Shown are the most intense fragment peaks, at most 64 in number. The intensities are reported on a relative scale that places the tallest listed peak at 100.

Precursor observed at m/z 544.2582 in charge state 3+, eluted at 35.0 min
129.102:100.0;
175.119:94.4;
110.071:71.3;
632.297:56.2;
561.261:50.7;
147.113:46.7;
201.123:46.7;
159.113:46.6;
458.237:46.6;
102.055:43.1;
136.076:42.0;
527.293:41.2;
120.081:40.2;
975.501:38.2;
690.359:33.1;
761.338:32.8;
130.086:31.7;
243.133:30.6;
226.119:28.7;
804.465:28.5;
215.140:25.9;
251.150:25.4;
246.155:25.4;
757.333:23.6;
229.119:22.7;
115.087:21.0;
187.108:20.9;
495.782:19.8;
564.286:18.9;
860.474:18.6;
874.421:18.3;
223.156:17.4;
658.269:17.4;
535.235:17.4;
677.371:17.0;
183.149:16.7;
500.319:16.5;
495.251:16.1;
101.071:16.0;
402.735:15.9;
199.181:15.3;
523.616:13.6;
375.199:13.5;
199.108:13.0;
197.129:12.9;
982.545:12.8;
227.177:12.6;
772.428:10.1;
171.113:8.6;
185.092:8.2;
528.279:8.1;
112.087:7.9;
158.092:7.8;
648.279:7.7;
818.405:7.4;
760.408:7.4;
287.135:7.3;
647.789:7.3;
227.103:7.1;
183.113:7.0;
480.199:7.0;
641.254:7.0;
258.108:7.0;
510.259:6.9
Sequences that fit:
1) QEEEAAVLEAGEEAR, 0.99
Backbone bonds with an ion: 9 of 14 | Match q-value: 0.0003 | Protein match: Myosin-14 (Myh14, Q6URW6) | Species: Mus musculus | Stretches of unproven order: Q1-E2, E3-A6, G11-E12
Fragment assignments: 175.119 y1, 632.297 y6, 561.261 y5, 102.055 imm. E, 761.338 y7, 246.155 y2, 757.333 b7, 874.421 y8, 658.269 b6, 101.071 a1, 375.199 y3, 112.087 imm. R-NH3, 158.092 y1-NH3, 258.108 b2

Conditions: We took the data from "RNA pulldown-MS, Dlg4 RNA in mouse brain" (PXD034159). The sample material stems from Mus musculus. Recorded for this sample: material: brain lysate; extract: RNA pulldown eluate (biotin elution). The proteins underwent trypsin digestion. For these measurements the instrument was Q Exactive HF.